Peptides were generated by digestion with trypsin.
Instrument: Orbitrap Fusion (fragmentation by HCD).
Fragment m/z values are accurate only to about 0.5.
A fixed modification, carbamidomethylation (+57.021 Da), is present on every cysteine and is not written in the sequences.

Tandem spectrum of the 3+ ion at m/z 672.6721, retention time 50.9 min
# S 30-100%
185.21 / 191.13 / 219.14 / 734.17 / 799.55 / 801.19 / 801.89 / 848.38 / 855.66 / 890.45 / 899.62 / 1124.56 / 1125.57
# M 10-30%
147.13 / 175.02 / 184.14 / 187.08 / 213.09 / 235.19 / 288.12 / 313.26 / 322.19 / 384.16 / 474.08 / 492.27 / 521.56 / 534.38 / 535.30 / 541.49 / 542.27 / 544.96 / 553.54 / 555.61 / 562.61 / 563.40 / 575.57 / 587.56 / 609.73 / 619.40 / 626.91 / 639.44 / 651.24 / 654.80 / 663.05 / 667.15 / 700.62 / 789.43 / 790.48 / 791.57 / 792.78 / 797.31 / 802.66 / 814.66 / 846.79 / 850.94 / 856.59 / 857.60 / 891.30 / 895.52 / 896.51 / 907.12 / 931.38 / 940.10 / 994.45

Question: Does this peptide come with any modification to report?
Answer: Yes. What should be reported: oxidation on M1.

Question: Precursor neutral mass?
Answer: 2014.994 Da, where the mass equals 3 times (m/z − 1.00728).

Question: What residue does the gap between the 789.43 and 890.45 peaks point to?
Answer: It works out to 101.02, which fits threonine (T) (residue mass 101.05).

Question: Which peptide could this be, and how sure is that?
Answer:
  M(ox)ASLMTQIPHTAAGQTVSR | 99%

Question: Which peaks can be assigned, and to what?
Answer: 175.02 -> y1 | 191.13 -> a2 | 219.14 -> b2 | 288.12 -> b3-H2O | 619.40 -> y12^2+ | 651.24 -> b6 | 734.17 -> y14^2+ | 789.43 -> y8 | 799.55 -> y15^2+ | 855.66 -> y16^2+ | 890.45 -> y9 | 891.30 -> y9 isotope | 899.62 -> y17^2+ | 1124.56 -> y11 | 1125.57 -> y11 isotope

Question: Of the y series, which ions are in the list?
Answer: y1, y8, y9, y11, y12, y14, y15, y16 and y17.

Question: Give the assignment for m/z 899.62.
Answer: It is y17^2+ at m/z 899.62: the last 17 residues (SLMTQIPHTAAGQTVSR), charge 2+.

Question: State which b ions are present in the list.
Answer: b2 and b6.

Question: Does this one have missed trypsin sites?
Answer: Zero missed sites.